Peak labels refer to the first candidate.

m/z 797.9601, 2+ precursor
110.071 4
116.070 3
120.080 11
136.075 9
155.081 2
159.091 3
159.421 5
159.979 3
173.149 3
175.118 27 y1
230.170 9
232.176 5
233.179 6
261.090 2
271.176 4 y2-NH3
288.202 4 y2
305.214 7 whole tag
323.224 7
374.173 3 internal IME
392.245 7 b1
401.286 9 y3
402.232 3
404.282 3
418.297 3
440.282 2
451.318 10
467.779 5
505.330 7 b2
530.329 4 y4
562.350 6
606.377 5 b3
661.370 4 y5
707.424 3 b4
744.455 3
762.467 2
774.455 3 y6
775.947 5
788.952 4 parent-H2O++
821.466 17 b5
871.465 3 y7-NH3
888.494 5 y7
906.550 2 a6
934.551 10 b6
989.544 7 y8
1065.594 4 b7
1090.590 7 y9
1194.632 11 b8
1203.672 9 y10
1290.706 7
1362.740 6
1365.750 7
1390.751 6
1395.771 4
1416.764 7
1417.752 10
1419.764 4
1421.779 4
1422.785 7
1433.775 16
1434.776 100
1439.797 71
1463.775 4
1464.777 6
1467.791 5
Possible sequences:
* (tmtpro)-SLTTNIMEILR 0.99
PTMs: a TMTpro tag on the N-terminus
Elemental formula: C63[13C]7H124N16[15N]2O21S
Calculated mass: 1593.9085 Da
Explained intensity: 30%
Backbone bonds with an ion: 10 of 10
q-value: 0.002
Protein match: Fibrinogen alpha chain (FGA, P02671)
Protein's organism: Homo sapiens
Neutral mass: 1593.906 Da
Termini: one end was not made by the enzyme

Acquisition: Sample origin: Homo sapiens. The proteins underwent trypsin digestion. Measured on Orbitrap Exploris 480 (HCD).